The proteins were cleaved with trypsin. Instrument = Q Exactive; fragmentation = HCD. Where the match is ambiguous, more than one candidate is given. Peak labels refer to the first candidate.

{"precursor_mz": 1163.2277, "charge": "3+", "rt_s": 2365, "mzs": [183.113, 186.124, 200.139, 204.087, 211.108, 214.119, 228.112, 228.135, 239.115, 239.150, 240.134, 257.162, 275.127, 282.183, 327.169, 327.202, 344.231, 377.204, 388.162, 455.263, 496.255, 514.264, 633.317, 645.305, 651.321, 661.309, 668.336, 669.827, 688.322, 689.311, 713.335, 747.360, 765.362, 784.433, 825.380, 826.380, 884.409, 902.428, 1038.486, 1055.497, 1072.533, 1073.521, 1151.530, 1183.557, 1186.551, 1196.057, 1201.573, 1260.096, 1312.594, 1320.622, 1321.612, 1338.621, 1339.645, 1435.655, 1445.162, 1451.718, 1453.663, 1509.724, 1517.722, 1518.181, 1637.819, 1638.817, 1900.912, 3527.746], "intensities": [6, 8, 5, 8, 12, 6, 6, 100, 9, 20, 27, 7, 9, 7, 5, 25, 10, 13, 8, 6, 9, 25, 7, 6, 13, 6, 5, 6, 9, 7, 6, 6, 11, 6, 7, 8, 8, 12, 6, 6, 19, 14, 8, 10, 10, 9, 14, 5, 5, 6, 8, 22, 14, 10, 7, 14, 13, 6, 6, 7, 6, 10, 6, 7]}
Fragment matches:
mz,ion
377.204,y3
514.264,y4
651.321,y5
765.362,y6
902.428,y7
1072.533,y9
1201.573,y10
1338.621,y11
669.827,y11++
1451.718,y12
1637.819,y14
228.135,b2
327.202,b3
455.263,b4
784.433,b7
496.255,y4-H2O
633.317,y5-H2O
747.360,y6-H2O
884.409,y7-H2O
1055.497,y9-NH3
1183.557,y10-H2O
1320.622,y11-H2O
1321.612,y11-NH3
661.309,y11-NH3++
1186.551,y21-NH3++
211.108,b2-NH3
200.139,a2
186.124,internal NV-CO
214.119,internal NV
239.115,internal HT
257.162,internal QK
275.127,internal HH
388.162,internal SNW
1638.817,y14 isotope
Ranked matches: {"LNVQKSNWEAGNTFTC(+57.02)SVLHEGLHNHHTEK": 0.90}
Modified residues: carbamidomethylation on C16 | Molecular formula: C150H227N47O48S | Error: +3.6 ppm | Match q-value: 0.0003 | Measured neutral mass: 3486.661 Da | Residues whose order the peaks leave open: L1-N2, K5-N7, W8-C16, S17-V18, G22-L23, T28-K30